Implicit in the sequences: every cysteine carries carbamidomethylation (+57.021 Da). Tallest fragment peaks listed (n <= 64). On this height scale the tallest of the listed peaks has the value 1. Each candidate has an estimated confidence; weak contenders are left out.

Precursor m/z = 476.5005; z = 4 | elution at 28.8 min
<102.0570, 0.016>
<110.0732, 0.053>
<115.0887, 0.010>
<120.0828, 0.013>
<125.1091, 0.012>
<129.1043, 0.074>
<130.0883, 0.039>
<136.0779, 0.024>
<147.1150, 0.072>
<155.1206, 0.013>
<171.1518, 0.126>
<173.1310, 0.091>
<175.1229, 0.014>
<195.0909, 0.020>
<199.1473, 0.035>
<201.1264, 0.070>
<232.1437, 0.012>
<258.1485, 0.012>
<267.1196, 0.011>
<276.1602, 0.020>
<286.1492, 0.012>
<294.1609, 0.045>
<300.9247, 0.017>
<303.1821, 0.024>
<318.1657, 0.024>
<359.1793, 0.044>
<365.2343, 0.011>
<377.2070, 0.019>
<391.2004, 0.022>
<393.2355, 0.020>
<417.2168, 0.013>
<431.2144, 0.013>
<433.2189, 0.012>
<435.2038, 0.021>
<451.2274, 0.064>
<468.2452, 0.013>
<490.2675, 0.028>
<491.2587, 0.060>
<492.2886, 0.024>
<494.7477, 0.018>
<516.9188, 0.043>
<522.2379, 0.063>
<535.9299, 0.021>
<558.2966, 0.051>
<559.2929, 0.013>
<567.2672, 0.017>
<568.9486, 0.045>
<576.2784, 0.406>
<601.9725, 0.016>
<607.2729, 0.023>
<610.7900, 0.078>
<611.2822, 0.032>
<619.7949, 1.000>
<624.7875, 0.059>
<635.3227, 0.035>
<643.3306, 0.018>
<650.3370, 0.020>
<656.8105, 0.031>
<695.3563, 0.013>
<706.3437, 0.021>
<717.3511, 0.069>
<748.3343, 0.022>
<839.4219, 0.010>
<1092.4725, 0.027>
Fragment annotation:
* 147.1150 = y1 +K
* 276.1602 = y2 +E
* 558.2966 = y5 +PNA
* 695.3563 = y6 +H
* 607.2729 = y10++
* 656.8105 = y11++ +V
* 706.3437 = y12++ +V
* 516.9188 = y13+++ +H
* 535.9299 = y14+++ +G
* 568.9486 = y15+++ +V
* 601.9725 = y16+++ +V
* 199.1473 = b2 +VV
* 129.1043 = y1-H2O
* 130.0883 = y1-NH3
* 258.1485 = y2-H2O
* 171.1518 = a2
* 102.0570 = imm E
* 110.0732 = imm H
Sequences that fit:
1) VVVGHVVTCEQHPNAEK: high
PTMs: only the fixed ones
Molecular formula: C81H131N25O26S
Monoisotopic mass: 1901.9418 Da
Share of listed intensity explained: 21%
Bond coverage: 11 of 16
From protein: Phenylalanine--tRNA ligase beta subunit (pheT, A0A1D2L887)
Position in protein: 46-62
Organism: Brochothrix thermosphacta
Order not shown by the fragments: T8-Q11, P13-A15

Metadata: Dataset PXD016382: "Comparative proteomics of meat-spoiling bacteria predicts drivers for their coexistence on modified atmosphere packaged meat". Sample details: material: bacterial cells; medium: meat simulation medium; time: exponential growth phase. The protein sample was treated with trypsin for digestion. Run on Q Exactive HF-X, fragmented with HCD.